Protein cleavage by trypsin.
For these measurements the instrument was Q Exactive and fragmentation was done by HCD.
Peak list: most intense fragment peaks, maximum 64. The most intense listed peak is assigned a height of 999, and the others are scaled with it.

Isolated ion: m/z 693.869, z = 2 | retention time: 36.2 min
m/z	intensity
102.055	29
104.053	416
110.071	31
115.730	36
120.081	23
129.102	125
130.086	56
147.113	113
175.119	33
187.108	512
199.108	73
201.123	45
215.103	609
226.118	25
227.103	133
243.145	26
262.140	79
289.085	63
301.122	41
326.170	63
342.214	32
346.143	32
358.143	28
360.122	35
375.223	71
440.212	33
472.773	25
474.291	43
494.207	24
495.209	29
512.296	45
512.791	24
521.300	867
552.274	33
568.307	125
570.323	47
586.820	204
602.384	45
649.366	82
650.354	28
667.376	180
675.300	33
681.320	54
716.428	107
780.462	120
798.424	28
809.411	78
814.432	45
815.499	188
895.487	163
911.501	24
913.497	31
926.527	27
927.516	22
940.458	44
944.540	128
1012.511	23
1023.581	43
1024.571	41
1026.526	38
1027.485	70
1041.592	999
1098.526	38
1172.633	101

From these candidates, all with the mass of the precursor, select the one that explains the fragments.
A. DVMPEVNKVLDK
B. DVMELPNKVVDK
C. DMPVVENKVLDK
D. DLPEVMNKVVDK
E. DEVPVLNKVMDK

Final answer: A, DVMPEVNKVLDK. Number of matched b and y ions: 16 for A, 9 for B, 9 for C, 4 for D and 3 for E.

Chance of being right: 0.99
Peak assignments: 1041.59 y9 | 521.30 y9²⁺ | 215.10 b2 | 187.11 a2 | 104.05 imm M | 586.82 y10²⁺ | 815.50 y7 | 667.38 internal PEVNKV | 227.10 internal PE | 944.54 y8 | 129.10 y1-H2O | 568.31 internal PEVNK | 147.11 y1 | 716.43 y6 | 1172.63 y10 | 262.14 y2 | 199.11 internal PE-CO | 375.22 y3 | 326.17 internal PEV | 130.09 y1-NH3 | 512.30 y9-H2O²⁺ | 602.38 y5 | 474.29 y4 | 1023.58 y9-H2O | 1024.57 y9-NH3 | 440.21 internal PEVN | 342.21 internal VNK | 346.14 b3 | 102.06 imm E | 358.14 internal MPE | 926.53 y8-H2O | 243.15 internal NK | 472.77 y8²⁺ | 512.79 y9-NH3²⁺ | 1012.51 b9 | 927.52 y8-NH3